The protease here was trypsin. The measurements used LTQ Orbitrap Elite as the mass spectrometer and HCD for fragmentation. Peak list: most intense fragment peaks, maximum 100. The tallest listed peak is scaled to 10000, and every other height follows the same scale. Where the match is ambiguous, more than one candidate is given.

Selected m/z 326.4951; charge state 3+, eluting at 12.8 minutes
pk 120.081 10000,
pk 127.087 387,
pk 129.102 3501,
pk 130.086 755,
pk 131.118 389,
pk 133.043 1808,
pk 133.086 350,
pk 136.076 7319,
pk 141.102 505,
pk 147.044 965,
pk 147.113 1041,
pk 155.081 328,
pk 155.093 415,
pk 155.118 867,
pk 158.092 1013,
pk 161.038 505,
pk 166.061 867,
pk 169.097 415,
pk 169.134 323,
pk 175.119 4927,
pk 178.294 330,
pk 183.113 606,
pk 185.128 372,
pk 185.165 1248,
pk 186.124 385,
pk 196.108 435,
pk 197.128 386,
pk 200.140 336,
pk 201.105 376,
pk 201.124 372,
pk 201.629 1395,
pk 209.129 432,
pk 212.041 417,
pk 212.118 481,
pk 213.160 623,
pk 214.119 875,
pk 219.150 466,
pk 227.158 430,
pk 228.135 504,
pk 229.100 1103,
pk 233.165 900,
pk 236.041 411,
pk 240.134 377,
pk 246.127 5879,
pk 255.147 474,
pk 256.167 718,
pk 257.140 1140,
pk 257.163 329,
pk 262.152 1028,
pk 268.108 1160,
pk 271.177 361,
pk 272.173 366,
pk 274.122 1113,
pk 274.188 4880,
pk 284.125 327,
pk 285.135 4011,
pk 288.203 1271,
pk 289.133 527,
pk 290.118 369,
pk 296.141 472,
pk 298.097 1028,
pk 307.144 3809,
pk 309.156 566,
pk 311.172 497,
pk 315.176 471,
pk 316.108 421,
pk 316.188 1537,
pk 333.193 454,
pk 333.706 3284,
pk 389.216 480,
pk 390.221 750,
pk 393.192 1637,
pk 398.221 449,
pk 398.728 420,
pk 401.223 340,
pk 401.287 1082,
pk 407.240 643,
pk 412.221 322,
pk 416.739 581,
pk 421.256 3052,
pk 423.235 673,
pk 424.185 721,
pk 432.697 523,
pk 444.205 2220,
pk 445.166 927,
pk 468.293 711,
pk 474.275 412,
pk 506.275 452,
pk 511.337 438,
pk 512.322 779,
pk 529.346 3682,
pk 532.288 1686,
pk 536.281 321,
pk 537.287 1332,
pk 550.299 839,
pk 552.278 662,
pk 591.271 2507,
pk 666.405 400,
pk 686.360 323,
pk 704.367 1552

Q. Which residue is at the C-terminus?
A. Residue: lysine (K).

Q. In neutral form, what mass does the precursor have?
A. 976.463 Da, where the mass equals 3 times (m/z − 1.00728).

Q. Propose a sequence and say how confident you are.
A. IC[+57.0215]LFHC[+57.0215]K
Probability correct: 99%

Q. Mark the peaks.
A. {"147.11": "y1 +K", "307.14": "y2 +C[+57.0215]", "444.21": "y3 +H", "591.27": "y4 +F", "296.14": "y4^2", "432.70": "y6^2 +C[+57.0215]L", "274.12": "b2 +IC[+57.0215]", "129.10": "y1-H2O", "130.09": "y1-NH3", "289.13": "y2-H2O", "290.12": "y2-NH3", "424.19": "y6-NH3^2", "246.13": "a2", "398.22": "int LFH", "445.17": "int FHC[+57.0215]", "120.08": "F immonium", "133.04": "C(cam) immonium"}

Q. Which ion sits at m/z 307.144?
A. mz=307.144; ion=y2; description=the last 2 residues (CK), charge 1+

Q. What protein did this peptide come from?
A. Tudor domain-containing protein 7 (Tdrd7, Q8K1H1), residues 697 to 703.